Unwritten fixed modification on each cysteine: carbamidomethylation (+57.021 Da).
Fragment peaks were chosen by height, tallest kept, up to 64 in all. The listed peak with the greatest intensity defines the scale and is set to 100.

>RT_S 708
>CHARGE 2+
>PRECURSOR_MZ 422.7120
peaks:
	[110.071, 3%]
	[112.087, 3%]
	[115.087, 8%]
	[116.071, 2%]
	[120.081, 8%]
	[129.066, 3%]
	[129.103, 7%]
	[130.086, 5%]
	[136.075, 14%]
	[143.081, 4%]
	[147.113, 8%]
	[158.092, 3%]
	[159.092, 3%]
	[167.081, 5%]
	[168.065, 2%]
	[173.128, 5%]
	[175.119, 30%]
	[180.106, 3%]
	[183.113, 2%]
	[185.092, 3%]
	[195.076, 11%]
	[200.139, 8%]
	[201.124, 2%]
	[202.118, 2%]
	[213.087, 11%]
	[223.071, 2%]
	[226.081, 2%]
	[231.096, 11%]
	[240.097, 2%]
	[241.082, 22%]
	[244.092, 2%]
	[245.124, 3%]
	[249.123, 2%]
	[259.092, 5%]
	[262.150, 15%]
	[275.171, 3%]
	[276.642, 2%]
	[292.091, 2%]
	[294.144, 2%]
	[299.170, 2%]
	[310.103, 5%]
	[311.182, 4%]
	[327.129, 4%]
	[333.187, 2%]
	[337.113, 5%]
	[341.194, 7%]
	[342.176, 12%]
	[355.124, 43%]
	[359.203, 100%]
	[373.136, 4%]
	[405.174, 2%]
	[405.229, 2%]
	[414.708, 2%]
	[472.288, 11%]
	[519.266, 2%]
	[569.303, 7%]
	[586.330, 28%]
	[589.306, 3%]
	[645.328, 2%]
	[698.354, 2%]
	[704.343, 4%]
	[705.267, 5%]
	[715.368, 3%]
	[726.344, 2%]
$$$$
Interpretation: EENLPSR
Match confidence: 99%
Modified residues: none
Theoretical neutral mass: 843.4086 Da
Precursor mass error: +0.9 ppm
Intensity explained: 65%
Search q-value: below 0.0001
Fragment matches: 112.087 -> immonium R-NH3; 158.092 -> y1-NH3; 167.081 -> int PS-H2O; 175.119 -> y1; 185.092 -> int PS; 226.081 -> int EN-H2O; 231.096 -> a2; 241.082 -> b2-H2O; 244.092 -> int EN; 245.124 -> y2-NH3; 259.092 -> b2; 262.150 -> y2; 341.194 -> y3-H2O; 342.176 -> y3-NH3; 355.124 -> b3-H2O; 359.203 -> y3; 373.136 -> b3; 472.288 -> y4; 569.303 -> y5-NH3; 586.330 -> y5; 715.368 -> y6

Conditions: The proteins underwent trypsin digestion. The instrument in this experiment was Q Exactive; ions were fragmented by HCD.